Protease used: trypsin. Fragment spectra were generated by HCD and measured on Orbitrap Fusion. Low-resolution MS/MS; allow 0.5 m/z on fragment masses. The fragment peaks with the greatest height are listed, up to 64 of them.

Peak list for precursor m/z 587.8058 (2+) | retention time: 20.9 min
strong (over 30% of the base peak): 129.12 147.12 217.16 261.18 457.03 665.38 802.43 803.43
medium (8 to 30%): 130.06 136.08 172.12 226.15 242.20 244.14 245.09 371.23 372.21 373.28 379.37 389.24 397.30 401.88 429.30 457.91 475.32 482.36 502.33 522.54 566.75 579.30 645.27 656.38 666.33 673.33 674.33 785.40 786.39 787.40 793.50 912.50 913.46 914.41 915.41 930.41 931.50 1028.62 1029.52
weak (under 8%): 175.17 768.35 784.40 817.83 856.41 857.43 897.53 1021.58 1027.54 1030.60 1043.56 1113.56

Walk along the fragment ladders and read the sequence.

For the precursor at m/z 587.8058 in charge state 2+, the neutral mass is 1173.597 Da.

y series from the C-terminal end, starting value H2O + H+ (19.018):
y1 147.12: +128.10 = K/Q
y2 261.18: +114.06 = N
y3 389.24: +128.06 = K/Q
y4 502.33: +113.09 = L/I
y5 665.38: +163.05 = Y
y6 802.43: +137.05 = H
y7 930.41: +127.98 = K/Q
y8 1043.56: +113.15 = L/I
Going from the last y ion to the whole peptide (MH+): 131.04 = M

Reading the b ions from the N-terminus, with a proton (1.007) as the start:
b2 245.09: +244.08 = a gap that fits D + E, or F + P, or L/I + M, or M(+15.99) + P (order open)
b3 373.28: +128.19 = K/Q
b5 673.33: +300.05 = a gap that fits H + Y, or N + W (order open)
b6 786.39: +113.06 = L/I
b8 1028.62: +242.23 = a gap that fits E + L/I, or K/Q + N (order open)
The last b ion falls 127.97 short of MH+ minus water, which corresponds to K/Q

Peptide: MLQHYLQNK | calculated mass: 1173.596 Da. The mass differences alone cannot distinguish L from I or K from Q.

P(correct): 99%
Peak identities: y1 147.12 | y2 261.18 | y3 389.24 | y4 502.33 | y5 665.38 | y6 802.43 | y6++ 401.88 | y7 930.41 | y8 1043.56 | y8++ 522.54 | b2 245.09 | b3 373.28 | b5 673.33 | b6 786.39 | b8 1028.62 | y1-H2O 129.12 | y2-NH3 244.14 | y3-H2O 371.23 | y3-NH3 372.21 | y6-H2O 784.40 | y6-NH3 785.40 | y7-H2O 912.50 | y7-NH3 913.46 | b5-NH3 656.38 | b6-H2O 768.35 | b7-NH3 897.53 | a2 217.16 | imm. Y 136.08 | y5 M+1 666.33 | b5 M+1 674.33 | b6 M+1 787.40 | y6 M+1 803.43